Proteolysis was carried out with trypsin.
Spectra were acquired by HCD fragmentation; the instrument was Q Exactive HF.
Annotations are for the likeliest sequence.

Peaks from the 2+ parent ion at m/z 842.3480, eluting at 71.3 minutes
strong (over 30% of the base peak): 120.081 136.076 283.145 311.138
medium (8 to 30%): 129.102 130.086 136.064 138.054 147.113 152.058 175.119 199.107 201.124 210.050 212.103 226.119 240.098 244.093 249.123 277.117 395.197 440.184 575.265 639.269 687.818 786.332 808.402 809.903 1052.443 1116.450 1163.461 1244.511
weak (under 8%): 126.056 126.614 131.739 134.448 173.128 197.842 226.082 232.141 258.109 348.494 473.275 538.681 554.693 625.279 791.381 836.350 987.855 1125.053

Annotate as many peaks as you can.
y1: 147.113
y3: 395.197
y5: 639.269
y6: 786.332
y9: 1116.450
y10: 1244.511
b2: 311.138
b3: 440.184
y1-H2O: 129.102
y1-NH3: 130.086
y5-CH4SO: 575.265
a2: 283.145
int(NE-H2O): 226.082
int(EQ-H2O): 240.098
int(NE): 244.093
int(FE-CO): 249.123
int(EQ): 258.109
int(FE): 277.117
immonium F: 120.081
immonium Y: 136.076

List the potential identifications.
YFEQSNEFEDM(ox)TK
How sure: near certain

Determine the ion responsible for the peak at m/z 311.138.
The ion observed at m/z 311.138 is b2. It represents the first 2 residues (YF), charge 1+.